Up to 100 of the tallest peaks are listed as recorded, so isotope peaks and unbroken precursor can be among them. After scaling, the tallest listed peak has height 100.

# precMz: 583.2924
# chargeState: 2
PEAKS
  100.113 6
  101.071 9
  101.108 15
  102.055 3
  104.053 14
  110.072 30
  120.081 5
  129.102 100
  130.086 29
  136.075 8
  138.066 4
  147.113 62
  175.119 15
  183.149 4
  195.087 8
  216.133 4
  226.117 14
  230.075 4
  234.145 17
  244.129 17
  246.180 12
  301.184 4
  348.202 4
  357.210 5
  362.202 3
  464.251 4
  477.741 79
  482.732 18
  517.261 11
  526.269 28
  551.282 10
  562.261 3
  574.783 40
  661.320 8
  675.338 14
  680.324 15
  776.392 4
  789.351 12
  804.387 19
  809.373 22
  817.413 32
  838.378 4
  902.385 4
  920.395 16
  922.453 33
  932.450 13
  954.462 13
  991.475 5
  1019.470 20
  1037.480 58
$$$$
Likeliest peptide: KDIEESSMVK
Confidence in the match: very strong
Modifications: none | Calculated monoisotopic mass: 1164.5696 Da | Mass error: +0.5 ppm | Share of listed intensity explained: 58% | Backbone bonds with an ion: 9 of 9 | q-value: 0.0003 | Neutral mass: 1164.570 Da
Ions assigned: 129.102 y1-18 | 147.113 y1 | 1037.480 y9 | 574.783 p-17^2+ | 922.453 y8 | 130.086 y1-17 | 809.373 y7 | 1019.470 b9 | 244.129 b2 | 920.395 b8 | 101.108 a1 | 680.324 y6 | 104.053 M immonium | 226.117 b2-18 | 246.180 y2 | 789.351 b7 | 551.282 y5 | 357.210 b3 | 991.475 a9 | 216.133 a2 | 464.251 y4 | 902.385 b8-18 | 102.055 E immonium

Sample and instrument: Taxonomy: Mus musculus. The digest was prepared with trypsin. Instrument for these spectra: Q Exactive.